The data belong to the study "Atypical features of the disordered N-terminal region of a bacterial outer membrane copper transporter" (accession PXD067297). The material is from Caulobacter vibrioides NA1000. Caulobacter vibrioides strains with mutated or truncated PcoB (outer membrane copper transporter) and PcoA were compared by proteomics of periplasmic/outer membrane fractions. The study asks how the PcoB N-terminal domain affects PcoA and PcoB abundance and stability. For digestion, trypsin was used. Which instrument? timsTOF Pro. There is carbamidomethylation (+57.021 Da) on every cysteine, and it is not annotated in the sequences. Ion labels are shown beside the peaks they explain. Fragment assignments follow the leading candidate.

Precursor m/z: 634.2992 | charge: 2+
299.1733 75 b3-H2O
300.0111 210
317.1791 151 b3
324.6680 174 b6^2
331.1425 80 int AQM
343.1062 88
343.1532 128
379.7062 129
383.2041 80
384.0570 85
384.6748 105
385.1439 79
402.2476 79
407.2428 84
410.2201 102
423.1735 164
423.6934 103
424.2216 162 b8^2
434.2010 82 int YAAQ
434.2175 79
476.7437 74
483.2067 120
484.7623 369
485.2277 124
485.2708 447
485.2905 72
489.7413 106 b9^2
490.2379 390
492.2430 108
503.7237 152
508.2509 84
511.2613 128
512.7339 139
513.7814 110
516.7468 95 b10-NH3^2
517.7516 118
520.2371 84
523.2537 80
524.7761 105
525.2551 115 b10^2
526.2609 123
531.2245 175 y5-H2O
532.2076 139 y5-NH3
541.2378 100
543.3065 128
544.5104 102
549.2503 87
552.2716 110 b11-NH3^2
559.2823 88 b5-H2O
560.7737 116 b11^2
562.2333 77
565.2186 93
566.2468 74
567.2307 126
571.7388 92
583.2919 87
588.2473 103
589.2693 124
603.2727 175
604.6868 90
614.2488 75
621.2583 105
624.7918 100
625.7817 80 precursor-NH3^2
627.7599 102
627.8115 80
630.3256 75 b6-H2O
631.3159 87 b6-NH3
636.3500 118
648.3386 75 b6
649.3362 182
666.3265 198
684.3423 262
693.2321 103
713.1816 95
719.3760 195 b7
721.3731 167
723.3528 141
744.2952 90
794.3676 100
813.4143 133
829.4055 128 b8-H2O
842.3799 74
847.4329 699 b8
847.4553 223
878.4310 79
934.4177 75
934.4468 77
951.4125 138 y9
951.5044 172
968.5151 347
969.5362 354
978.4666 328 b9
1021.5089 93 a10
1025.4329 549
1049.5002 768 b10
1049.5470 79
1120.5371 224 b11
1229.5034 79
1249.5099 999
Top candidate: KSTPYAAQMAAE (0.99)
Modified residues: none
Formula: C54H86N14O19S
Monoisotopic mass: 1266.5914 Da
Precursor error: -6.0 ppm
Backbone bonds with an ion: 7 of 11
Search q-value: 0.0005
Protein match: Small ribosomal subunit protein uS11 (rpsK, B8H4F7)
Position in protein: 57-68
Residues whose order the peaks leave open: K1-T3, P4-A6